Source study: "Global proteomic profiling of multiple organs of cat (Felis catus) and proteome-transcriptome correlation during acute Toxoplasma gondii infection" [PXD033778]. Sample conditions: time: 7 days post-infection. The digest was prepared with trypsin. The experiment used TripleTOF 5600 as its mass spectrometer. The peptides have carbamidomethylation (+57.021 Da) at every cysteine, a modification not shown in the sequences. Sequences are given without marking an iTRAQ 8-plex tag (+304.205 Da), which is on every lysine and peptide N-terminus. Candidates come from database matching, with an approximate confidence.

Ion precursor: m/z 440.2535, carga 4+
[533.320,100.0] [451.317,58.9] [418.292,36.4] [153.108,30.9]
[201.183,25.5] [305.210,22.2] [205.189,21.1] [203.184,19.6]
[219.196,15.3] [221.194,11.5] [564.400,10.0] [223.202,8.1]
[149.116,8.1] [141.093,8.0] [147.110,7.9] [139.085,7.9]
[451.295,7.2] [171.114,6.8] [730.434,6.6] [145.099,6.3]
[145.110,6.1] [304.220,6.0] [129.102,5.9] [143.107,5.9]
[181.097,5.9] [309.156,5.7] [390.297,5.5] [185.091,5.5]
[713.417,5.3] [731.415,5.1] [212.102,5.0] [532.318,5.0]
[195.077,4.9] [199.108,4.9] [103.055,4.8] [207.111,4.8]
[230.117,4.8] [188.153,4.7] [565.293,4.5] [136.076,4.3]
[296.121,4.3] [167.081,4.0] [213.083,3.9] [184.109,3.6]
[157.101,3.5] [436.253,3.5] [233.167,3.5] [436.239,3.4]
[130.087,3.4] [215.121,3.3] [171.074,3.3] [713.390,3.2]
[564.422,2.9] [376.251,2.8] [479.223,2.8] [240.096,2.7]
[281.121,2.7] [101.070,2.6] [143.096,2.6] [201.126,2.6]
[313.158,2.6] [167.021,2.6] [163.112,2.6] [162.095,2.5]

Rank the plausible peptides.
LDPTQTSFLK (fairly confident)

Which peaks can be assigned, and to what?
451.317	y1
564.400	y2
418.292	b1
533.320	b2
731.415	b4
713.417	b4-H2O
390.297	a1
101.070	imm. Q
305.210	whole tag

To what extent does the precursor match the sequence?
Theoretical m/z 440.2619; mass error -19.1 ppm.

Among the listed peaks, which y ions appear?
y1 and y2.

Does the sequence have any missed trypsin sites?
Zero missed sites.

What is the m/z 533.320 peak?
The ion b2 accounts for m/z 533.320: the first 2 residues (LD), charge 1+.